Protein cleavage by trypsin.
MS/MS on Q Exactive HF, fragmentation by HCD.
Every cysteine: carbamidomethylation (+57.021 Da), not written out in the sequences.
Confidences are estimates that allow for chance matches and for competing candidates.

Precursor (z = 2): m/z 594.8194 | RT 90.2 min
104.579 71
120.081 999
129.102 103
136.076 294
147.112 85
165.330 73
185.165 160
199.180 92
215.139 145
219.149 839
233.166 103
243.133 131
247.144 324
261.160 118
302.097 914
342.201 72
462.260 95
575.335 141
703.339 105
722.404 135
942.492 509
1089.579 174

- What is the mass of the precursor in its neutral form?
  Using (m/z − 1.00728) × 2, the mass is 1187.624 Da.

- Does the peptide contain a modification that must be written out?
  No, there is none to report.

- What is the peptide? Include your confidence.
  VFGYFIEVSK
Match confidence: 99%

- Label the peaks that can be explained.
  immonium F = 120.08, y1-H2O = 129.10, immonium Y = 136.08, y1 = 147.11, internal-IE-CO = 215.14, a2 = 219.15, internal-FI-CO = 233.17, internal-IE = 243.13, b2 = 247.14, internal-FI = 261.16, internal-IEV = 342.20, y4 = 462.26, y5 = 575.34, y6 = 722.40, y8 = 942.49, y9 = 1089.58

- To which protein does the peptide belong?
  DNA mismatch repair protein MutS (mutS, A0A3Q8CSI7, Liquorilactobacillus hordei), residues 461 to 470.

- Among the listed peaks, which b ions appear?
  b2.

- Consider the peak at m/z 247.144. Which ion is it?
  Assignment for m/z 247.144: b2, i.e. the first 2 residues (VF), charge 1+.